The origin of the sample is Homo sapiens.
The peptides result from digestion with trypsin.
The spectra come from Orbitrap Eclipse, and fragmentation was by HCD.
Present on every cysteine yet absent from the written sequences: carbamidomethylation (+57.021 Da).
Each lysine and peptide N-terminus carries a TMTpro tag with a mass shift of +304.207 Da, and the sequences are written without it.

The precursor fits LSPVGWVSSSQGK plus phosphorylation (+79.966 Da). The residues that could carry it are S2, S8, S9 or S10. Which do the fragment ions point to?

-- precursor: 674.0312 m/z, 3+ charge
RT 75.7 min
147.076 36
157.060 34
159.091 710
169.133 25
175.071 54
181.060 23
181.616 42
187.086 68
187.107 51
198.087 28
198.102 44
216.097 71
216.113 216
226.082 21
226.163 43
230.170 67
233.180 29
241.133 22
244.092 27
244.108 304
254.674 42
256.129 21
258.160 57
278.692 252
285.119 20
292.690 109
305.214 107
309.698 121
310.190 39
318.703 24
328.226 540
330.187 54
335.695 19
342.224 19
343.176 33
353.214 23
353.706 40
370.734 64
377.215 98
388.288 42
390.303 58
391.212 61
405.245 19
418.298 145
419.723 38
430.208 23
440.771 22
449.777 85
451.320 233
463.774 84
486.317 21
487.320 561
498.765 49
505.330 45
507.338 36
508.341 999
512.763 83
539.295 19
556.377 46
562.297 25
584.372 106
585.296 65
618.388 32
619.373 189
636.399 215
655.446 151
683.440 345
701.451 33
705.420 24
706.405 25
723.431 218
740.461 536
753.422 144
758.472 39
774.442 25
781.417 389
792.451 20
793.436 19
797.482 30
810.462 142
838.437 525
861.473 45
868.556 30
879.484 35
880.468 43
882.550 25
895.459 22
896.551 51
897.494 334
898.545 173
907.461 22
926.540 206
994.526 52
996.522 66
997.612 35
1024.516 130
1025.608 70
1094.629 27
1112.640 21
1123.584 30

A modification at S2 accounts for b4 at 781.417, b5 at 838.437 and y6 at 897.494, whereas one at S8 does not. Agreement with b4 at 781.417, b5 at 838.437 and y6 at 897.494 is found for S2 but not for S9. A fit to b4 at 781.417, b5 at 838.437 and y6 at 897.494 is obtained with S2 and not with S10. Assigned site S2: LS(+79.97)PVGWVSSSQGK.

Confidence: secure
Fragment matches: internal SS-28 (147.076), internal SS-18 (157.060), Imm-W (159.091), internal SS (175.071), internal VS (187.107), internal SQ-18 (198.087), internal SQ (216.097), internal GW-28 (216.113), y1^2 (226.163), internal GW (244.108), y2^2 (254.674), cleaved tag (305.214), y3-17^2 (310.190), y3^2 (318.703), internal VGW (343.176), y4-18^2 (353.214), y4-17^2 (353.706), a1 (390.303), b1 (418.298), internal GWVS (430.208), y1 (451.320), b2-98 (487.320), y2 (508.341), internal PVGWV (539.295), b3-98 (584.372), b2 (585.296), y3-18 (618.388), y3-17 (619.373), y3 (636.399), b4-98 (683.440), y4-18 (705.420), y4-17 (706.405), y4 (723.431), b5-98 (740.461), a4 (753.422), b4 (781.417), y5-18 (792.451), y5-17 (793.436), y5 (810.462), b5 (838.437), y6-18 (879.484), y6-17 (880.468), y6 (897.494), b6-98 (926.540), a6 (996.522), b6 (1024.516), b7-98 (1025.608), b8-98 (1112.640), b7 (1123.584)